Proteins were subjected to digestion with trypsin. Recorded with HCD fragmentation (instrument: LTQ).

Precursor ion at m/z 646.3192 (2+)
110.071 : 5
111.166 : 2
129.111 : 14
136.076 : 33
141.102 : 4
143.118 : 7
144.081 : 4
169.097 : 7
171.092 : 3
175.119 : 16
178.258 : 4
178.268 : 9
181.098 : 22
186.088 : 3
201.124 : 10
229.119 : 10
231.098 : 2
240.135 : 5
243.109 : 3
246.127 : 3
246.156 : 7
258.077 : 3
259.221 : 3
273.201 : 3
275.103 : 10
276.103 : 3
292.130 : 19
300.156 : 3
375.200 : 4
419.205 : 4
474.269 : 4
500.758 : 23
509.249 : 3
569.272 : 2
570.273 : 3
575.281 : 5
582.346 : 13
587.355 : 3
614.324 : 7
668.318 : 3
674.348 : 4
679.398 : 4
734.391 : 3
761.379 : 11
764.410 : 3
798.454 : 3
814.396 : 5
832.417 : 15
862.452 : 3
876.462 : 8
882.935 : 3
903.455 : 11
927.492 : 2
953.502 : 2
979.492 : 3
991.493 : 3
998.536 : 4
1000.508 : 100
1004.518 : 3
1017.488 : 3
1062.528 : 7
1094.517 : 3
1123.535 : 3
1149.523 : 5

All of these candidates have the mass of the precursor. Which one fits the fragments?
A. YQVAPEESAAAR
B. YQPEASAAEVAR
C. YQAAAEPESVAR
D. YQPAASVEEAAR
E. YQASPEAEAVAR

Answer: D
Matching b and y ions: 5 for A, 7 for B, 5 for C, 10 for D and 5 for E.

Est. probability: 0.99
Matched peaks:
- 136.076: Y immonium
- 141.102: int(PA-28)
- 169.097: int(PA)
- 175.119: y1
- 201.124: int(VE-28)
- 229.119: int(VE)
- 240.135: int(PAA)
- 246.156: y2
- 275.103: b2-17
- 292.130: b2
- 500.758: y10(2+)
- 575.281: y5
- 674.348: y6
- 761.379: y7
- 832.417: y8
- 903.455: y9
- 1000.508: y10